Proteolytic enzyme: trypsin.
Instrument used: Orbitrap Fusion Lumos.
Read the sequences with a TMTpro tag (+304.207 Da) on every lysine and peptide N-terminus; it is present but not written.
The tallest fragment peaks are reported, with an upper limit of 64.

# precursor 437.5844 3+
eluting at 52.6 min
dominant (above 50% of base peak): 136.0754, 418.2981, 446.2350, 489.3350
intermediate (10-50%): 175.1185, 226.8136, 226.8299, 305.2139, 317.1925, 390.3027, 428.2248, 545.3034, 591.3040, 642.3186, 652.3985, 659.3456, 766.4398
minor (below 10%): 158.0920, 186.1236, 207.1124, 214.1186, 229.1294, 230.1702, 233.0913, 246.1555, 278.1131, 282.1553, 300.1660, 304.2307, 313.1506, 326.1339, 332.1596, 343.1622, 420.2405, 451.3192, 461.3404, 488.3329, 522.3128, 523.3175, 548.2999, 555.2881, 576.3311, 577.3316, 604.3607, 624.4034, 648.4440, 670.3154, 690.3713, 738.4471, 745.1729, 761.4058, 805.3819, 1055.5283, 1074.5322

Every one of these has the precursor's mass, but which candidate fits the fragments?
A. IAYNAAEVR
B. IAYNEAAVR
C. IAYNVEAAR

The peptide is IAYNVEAAR (C). Looking at matched b and y ions, we get 7 for A, 7 for B and 10 for C.

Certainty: near certain
Peak assignments: 175.1185 is y1, 246.1555 is y2, 317.1925 is y3, 446.2350 is y4, 545.3034 is y5, 659.3456 is y6, 418.2981 is b1, 489.3350 is b2, 652.3985 is b3, 766.4398 is b4, 158.0920 is y1-NH3, 229.1294 is y2-NH3, 300.1660 is y3-NH3, 428.2248 is y4-H2O, 642.3186 is y6-NH3, 805.3819 is y7-NH3, 390.3027 is a1, 461.3404 is a2, 624.4034 is a3, 738.4471 is a4, 186.1236 is int NV-CO, 214.1186 is int NV, 278.1131 is int YN, 343.1622 is int NVE, 136.0754 is imm Y, 305.2139 is whole tag